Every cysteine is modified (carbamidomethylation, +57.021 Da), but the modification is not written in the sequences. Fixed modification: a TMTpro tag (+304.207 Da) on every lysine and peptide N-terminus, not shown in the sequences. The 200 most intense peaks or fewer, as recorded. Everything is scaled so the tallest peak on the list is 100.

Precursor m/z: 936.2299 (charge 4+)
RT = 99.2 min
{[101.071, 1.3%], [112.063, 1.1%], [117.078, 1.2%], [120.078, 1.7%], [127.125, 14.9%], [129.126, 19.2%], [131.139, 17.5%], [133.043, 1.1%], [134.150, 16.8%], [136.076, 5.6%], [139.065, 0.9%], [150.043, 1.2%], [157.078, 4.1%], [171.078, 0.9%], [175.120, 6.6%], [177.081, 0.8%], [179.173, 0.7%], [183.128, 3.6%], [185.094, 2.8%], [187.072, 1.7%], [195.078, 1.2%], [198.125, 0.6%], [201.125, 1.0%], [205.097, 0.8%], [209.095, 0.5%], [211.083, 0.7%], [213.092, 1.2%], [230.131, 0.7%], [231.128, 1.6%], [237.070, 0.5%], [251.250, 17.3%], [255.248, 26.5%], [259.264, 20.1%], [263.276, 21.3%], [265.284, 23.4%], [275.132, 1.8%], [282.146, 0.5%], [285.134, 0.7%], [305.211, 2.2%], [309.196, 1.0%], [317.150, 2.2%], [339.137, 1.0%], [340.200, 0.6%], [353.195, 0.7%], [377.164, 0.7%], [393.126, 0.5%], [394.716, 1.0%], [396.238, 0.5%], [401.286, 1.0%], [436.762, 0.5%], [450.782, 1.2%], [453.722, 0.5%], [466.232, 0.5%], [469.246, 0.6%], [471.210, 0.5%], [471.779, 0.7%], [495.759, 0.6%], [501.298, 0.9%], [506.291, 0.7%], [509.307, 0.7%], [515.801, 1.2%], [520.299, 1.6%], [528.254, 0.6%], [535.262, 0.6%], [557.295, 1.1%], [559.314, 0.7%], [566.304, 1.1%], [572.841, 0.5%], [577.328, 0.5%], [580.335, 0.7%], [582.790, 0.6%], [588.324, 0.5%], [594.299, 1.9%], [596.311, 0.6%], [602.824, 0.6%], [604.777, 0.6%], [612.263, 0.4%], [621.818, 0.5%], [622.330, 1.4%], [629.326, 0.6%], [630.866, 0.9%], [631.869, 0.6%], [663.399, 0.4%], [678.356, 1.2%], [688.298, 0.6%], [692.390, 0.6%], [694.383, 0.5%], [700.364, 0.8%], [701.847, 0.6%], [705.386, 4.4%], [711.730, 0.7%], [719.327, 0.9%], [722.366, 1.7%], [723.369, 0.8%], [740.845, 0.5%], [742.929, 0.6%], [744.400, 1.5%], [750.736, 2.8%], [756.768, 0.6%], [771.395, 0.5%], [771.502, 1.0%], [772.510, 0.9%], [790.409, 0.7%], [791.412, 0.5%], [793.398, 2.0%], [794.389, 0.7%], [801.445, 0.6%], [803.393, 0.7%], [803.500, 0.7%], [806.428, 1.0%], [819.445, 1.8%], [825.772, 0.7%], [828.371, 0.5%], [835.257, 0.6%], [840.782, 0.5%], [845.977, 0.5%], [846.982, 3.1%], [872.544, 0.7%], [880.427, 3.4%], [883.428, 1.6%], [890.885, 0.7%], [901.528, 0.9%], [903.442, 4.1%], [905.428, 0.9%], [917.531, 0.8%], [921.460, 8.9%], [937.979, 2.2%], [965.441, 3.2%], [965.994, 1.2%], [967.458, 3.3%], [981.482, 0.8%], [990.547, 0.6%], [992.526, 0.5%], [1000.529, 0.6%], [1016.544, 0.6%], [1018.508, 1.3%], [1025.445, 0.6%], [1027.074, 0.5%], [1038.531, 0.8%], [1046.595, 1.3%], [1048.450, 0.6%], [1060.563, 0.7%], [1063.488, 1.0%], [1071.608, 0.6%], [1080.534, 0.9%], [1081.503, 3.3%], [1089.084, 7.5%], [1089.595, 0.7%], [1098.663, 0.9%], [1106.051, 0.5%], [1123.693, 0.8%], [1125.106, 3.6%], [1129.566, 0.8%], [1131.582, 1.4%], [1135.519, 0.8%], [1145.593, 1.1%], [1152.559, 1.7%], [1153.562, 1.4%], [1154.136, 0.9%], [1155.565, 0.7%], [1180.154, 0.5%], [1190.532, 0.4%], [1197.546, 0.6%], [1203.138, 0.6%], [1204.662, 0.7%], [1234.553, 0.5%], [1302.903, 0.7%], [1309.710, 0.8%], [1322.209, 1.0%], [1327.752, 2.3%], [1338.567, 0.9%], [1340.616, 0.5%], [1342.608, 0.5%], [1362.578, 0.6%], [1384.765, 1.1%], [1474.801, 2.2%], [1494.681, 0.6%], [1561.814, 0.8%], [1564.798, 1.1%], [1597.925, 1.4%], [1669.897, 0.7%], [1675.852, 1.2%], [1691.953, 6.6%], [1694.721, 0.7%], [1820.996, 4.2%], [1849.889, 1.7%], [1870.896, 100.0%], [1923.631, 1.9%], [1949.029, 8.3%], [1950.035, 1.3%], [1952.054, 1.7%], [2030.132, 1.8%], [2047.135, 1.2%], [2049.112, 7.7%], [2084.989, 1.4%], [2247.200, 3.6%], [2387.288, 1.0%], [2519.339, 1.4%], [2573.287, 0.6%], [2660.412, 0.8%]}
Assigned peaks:
101.071	Q immonium
127.125	reporter ion
129.126	reporter ion
131.139	reporter ion
134.150	reporter ion
136.076	Y immonium
175.120	y1
466.232	y3
520.299	b2
559.314	b3-18
577.328	b3
594.299	y4
705.386	b4
719.327	y13(2+)
722.366	y5
723.369	y5 isotope
771.502	internal-PLQK
772.510	internal-PLQK isotope
793.398	y6
803.500	internal-LQKE
806.428	b5
880.427	y7
903.442	b6-18
921.460	b6
967.458	y8
1016.544	b13-17(2+)
1018.508	b7
1063.488	y9-18
1081.503	y9
1089.084	b14(2+)
1089.595	b14(2+) isotope
1131.582	b8
1135.519	y10-17
1152.559	y10
1153.562	y10 isotope
1322.209	b20-18(2+)
1494.681	y14
1691.953	b10
1820.996	b11
2049.112	b13
2387.288	b17-17
2519.339	b18
2573.287	b19-17
ID: QSGQTDPLQKEEVQAGVDAANSSAQQYQR
Confidence in the match: 99%
PTMs: only the fixed ones
Formula: C144[13C]14H255N43[15N]4O57
Monoisotopic mass: 3740.8851 Da
Precursor error: +1.4 ppm
Bond coverage: 23 of 28
Order not fixed by the main ion series: Q1-S2, Q9-K10, E12-V13, V17-D18, Y27-Q28

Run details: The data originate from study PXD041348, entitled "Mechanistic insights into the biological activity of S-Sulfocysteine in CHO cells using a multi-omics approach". Sample origin: Cricetulus griseus. Conditions of this sample: run type: fraction series; strain: CHO-K1 GS; material: cells; extract: tryptic peptides, high pH reversed-phase fraction; fraction: fraction 2. The peptides come from proteins digested with trypsin. MS/MS acquired on timsTOF Pro.